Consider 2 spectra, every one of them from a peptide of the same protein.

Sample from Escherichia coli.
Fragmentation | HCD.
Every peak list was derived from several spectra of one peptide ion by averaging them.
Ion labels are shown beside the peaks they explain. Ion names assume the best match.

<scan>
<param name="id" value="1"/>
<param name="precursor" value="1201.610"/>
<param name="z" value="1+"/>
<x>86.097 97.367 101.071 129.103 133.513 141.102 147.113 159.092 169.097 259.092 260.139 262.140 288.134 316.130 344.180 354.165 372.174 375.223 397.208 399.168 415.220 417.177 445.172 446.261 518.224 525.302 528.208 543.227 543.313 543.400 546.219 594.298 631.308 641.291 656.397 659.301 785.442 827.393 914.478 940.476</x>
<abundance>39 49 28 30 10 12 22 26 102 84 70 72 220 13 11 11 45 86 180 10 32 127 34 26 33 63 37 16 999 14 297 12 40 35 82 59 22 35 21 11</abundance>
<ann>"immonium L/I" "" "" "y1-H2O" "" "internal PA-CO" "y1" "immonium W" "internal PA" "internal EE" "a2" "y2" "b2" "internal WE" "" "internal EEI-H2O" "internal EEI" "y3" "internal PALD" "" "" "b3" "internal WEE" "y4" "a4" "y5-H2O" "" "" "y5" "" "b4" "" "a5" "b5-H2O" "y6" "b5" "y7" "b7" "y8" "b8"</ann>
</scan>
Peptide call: TWEEIPALDK (high)

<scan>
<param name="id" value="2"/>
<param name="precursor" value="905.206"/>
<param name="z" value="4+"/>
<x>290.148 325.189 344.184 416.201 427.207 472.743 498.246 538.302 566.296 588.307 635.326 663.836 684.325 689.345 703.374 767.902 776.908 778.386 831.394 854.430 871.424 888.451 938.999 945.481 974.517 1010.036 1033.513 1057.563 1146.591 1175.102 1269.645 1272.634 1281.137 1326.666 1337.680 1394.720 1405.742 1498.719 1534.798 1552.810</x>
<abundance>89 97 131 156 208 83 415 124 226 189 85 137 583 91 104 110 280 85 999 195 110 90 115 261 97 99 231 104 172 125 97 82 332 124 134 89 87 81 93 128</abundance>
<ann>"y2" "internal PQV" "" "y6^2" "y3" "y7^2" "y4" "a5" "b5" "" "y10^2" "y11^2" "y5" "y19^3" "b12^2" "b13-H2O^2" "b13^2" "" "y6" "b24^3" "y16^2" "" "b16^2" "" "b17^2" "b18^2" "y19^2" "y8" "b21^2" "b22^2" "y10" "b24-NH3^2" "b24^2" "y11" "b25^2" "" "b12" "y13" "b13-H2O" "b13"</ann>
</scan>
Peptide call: VTVEHPDKLEEKFPQVAATGDGPDIIFWAHDR (high)

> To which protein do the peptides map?
Maltose/maltodextrin-binding periplasmic protein (malE, P0AEX9).

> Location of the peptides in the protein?
VTVEHPDKLEEKFPQVAATGDGPDIIFWAHDR (61-92), TWEEIPALDK (154-163).

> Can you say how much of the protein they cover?
The covered part amounts to 42 of 396 residues (11%).